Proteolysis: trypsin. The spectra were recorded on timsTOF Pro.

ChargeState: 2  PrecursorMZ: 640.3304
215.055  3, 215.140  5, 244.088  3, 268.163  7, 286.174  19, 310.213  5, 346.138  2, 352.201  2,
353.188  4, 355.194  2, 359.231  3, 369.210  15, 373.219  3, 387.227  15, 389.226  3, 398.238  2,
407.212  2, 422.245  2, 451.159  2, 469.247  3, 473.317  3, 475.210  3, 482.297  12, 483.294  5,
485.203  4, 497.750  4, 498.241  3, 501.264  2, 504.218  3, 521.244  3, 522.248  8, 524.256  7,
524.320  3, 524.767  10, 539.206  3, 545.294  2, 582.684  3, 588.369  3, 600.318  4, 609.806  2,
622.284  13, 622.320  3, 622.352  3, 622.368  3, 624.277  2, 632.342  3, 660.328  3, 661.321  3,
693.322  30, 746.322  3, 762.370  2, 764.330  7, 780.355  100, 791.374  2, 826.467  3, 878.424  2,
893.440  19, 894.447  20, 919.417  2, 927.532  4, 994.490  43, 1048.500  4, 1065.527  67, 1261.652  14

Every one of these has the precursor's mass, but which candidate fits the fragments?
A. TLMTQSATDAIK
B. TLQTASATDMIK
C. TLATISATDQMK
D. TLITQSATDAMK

Choose C, TLATISATDQMK.

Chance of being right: 0.99
Interpreted peaks:
521.244: y4
622.284: y5
693.322: y6
780.355: y7
893.440: y8
994.490: y9
497.750: y9(2+)
1065.527: y10
215.140: b2
286.174: b3
387.227: b4
504.218: y4-NH3
1048.500: y10-NH3
524.256: y10-H2O(2+)
268.163: b3-H2O
369.210: b4-H2O
482.297: b5-H2O
359.231: a4
894.447: y8 M+1